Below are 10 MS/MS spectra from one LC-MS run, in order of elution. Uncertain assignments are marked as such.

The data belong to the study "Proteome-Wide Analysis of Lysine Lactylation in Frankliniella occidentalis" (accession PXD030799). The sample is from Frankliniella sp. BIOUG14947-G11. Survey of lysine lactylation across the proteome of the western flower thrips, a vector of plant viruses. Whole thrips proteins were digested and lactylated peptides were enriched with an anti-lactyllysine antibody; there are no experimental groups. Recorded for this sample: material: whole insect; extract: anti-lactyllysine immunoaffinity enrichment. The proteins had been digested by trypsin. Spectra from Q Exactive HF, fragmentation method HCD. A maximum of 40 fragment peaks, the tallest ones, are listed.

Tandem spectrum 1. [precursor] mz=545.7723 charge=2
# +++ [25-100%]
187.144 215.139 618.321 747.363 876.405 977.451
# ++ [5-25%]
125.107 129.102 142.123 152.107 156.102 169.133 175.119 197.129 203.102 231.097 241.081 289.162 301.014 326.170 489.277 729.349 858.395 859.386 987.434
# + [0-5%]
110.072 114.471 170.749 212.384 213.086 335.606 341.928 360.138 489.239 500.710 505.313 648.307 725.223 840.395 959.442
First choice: LTEEEK[+72.0211]NR (90%)
Theoretical neutral mass: 1089.5302 Da; Protein match: Alpha-S2-casein (CSN1S2, P02663)
Ions assigned:
y6 876.41
y5 747.36
a2 187.14
y7 977.45
y4 618.32
b2 215.14
y3 489.28
b2-H2O 197.13
y2 289.16
y1 175.12
int(TE) 231.10
y6-H2O 858.40
b3-H2O 326.17
int(TE-CO) 203.10
y5-H2O 729.35
y6-NH3 859.39
int(TE-H2O) 213.09
y7-H2O 959.44
int(TEE) 360.14

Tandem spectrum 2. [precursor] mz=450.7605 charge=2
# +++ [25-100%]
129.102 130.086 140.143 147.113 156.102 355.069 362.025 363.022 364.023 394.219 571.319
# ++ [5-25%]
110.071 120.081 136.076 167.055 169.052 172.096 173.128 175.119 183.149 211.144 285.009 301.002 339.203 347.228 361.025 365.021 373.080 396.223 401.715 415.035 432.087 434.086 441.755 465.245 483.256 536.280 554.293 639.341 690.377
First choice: IPQGSK[+86.0368]GK (85%)
Theoretical neutral mass: 899.5076 Da; Protein match: Uncharacterized protein LOC127750738 isoform X1 (LOC127750738, A0A9C6X4P2)
Ions assigned:
y7++ 394.22
y1-H2O 129.10
y1 147.11
y1-NH3 130.09
y6 690.38
b5 483.26
a2 183.15
b3 339.20
b5-H2O 465.25
b2 211.14
b4 396.22
prec-H2O++ 441.76

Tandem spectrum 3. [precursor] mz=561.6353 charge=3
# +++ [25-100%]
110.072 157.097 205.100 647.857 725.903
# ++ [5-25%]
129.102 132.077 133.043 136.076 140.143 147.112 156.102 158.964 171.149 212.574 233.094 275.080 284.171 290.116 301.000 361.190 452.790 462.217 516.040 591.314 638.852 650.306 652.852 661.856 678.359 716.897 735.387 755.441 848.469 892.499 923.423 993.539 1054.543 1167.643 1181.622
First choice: TMGVLSTTHSK[+72.0211]AIHK (85%)
Theoretical neutral mass: 1681.8821 Da
Ions assigned:
y13++ 725.90
int(GV) 157.10
a2 205.10
y11++ 647.86
imm. H 110.07
y10++ 591.31
b2 233.09
y1-H2O 129.10
b3 290.12
y13-H2O++ 716.90
y11-H2O++ 638.85
y2 284.17
y7 892.50
y1 147.11
y6 755.44
y8 993.54
y10 1181.62

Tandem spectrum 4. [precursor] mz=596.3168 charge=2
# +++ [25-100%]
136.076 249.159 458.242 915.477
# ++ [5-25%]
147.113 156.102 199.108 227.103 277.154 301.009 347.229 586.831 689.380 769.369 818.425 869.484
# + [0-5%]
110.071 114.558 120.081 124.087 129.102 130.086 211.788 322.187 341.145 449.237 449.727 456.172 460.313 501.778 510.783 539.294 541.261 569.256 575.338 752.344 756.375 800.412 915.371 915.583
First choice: YLPENDLK[+72.0211]K (90%)
Theoretical neutral mass: 1190.6183 Da
Ions assigned:
y7++ 458.24
y7 915.48
a2 249.16
imm. Y 136.08
y5 689.38
b2 277.15
y6 818.43
int(PE-CO) 199.11
int(PE) 227.10
y2 347.23
y1 147.11
int(PENDLK[+72.0211]) 769.37
int(PEND) 456.17
y3 460.31
int(PEN) 341.15
y4 575.34
int(PENDL) 569.26
y6-H2O 800.41
y7-H2O++ 449.24
y1-H2O 129.10
y1-NH3 130.09
y7-NH3++ 449.73

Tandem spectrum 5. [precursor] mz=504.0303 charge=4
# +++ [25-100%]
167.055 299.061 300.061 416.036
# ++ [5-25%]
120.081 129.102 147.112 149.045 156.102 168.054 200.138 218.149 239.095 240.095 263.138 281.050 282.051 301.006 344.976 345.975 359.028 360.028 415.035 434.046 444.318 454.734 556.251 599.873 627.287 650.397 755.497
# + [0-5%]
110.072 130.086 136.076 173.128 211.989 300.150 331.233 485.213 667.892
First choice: AFHEAASTK[+72.0211]DKPTILLAK (30%); or AFHEAASTKDK[+72.0211]PTILLAK (10%)
Ions assigned for the first candidate:
y1-H2O 129.10
b5 556.25
y1 147.11
y7 755.50
y11++ 650.40
y2 218.15
y10++ 599.87
b6 627.29
y4 444.32
imm. F 120.08
y2-H2O 200.14
b4 485.21
y1-NH3 130.09
y3 331.23
imm. H 110.07

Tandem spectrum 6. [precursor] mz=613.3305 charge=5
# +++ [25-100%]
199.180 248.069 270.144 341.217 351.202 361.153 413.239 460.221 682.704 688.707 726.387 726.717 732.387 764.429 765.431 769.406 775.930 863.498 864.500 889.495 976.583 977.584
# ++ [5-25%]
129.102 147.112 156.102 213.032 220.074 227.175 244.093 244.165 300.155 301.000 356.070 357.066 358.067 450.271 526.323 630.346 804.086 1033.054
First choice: LLDALQDVMGTQNIALHHTKAHNK[+72.0211]PPK (25%); or LLDALQDVMGTQNIALHHTK[+72.0211]AHNKPPK (15%)
Ions assigned for the first candidate:
y19+++ 732.39
y18+++ 688.71
y13++ 775.93
b7 769.41
y3 341.22
a2 199.18
b4 413.24
y15++ 889.50
y1 147.11
int(LDA) 300.16
b2 227.18
y1-H2O 129.10
b5 526.32
y2 244.17

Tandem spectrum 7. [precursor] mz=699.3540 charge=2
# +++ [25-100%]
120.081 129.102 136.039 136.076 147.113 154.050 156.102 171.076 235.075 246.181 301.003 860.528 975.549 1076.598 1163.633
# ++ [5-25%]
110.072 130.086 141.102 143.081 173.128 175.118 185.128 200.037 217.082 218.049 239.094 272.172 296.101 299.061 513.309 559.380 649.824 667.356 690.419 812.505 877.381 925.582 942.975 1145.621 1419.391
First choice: SM[+15.9949]STDGLMK[+72.0211]LVK (90%)
Theoretical neutral mass: 1396.6942 Da; Protein match: Citrate synthase (LOC113204726, A0A6J1S3K9)
Ions assigned:
y10 1163.63
b2 235.08
y1-H2O 129.10
y8 975.55
y1 147.11
y9 1076.60
b2-CH4SO 171.08
y2 246.18
y7 860.53
y1-NH3 130.09
y5 690.42
prec-CH4SO++ 667.36
y4 559.38
y10-H2O 1145.62

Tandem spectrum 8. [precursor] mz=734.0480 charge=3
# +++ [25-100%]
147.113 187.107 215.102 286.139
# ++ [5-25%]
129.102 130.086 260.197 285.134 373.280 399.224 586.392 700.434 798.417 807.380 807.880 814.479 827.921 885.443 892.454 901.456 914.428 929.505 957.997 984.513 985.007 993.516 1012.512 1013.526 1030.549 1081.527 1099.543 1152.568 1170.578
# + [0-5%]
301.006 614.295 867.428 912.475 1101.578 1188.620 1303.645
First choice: DVVIFHK[+58.0055]DSATDNNNVLIK (70%)
Ions assigned:
a2 187.11
b2 215.10
y1 147.11
y17++ 993.52
y9 1030.55
y7 814.48
y8 929.51
y17-NH3++ 985.01
y2 260.20
b10 1170.58
y3 373.28
y1-NH3 130.09
y17-H2O++ 984.51
y6 700.43
y9-NH3 1013.53
b8 1012.51
b10-H2O 1152.57
b9 1099.54
y1-H2O 129.10
b14++ 807.88
b16++ 914.43
int(FH) 285.13
b9-H2O 1081.53
y5 586.39
y12 1303.65
y8-NH3 912.48
y11 1188.62

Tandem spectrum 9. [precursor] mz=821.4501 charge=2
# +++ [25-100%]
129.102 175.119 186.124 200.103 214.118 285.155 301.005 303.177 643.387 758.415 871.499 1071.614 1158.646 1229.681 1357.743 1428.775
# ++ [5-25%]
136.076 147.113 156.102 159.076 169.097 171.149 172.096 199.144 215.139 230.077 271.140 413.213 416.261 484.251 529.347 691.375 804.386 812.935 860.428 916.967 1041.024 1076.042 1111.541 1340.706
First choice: NVAQASK[+72.0211]LDNLLGAR (90%)
Theoretical neutral mass: 1640.8846 Da; Protein match: Adenylate kinase (LOC113214410, A0A6J1TFD3)
Ions assigned:
y10 1158.65
y11 1229.68
b2 214.12
a2 186.12
y7 758.42
y8 871.50
y3 303.18
b3 285.16
y12 1357.74
y13 1428.78
y9 1071.61
int(AQ) 200.10
y1 175.12
y6 643.39
y4 416.26
b5 484.25
int(DN) 230.08
b4 413.21
int(AS) 159.08
int(AQA) 271.14
prec-NH3++ 812.94
y12-NH3 1340.71
y5 529.35

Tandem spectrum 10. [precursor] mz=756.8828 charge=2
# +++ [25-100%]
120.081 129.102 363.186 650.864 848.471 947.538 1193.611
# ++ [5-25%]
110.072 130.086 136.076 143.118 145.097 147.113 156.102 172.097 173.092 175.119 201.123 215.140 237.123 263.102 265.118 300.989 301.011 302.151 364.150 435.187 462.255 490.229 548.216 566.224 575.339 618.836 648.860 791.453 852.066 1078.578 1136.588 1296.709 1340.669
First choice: ATFDM[+15.9949]VGK[+72.0211]IVSEK (90%)
Theoretical neutral mass: 1511.7541 Da
Ions assigned:
imm. F 120.08
y10 1193.61
y3 363.19
y1-H2O 129.10
b2 173.09
y9 1078.58
b4 435.19
y11 1340.67
int(TFD) 364.15
y5 575.34
y4 462.26
a2 145.10
y1 147.11
b3-H2O 302.15
y1-NH3 130.09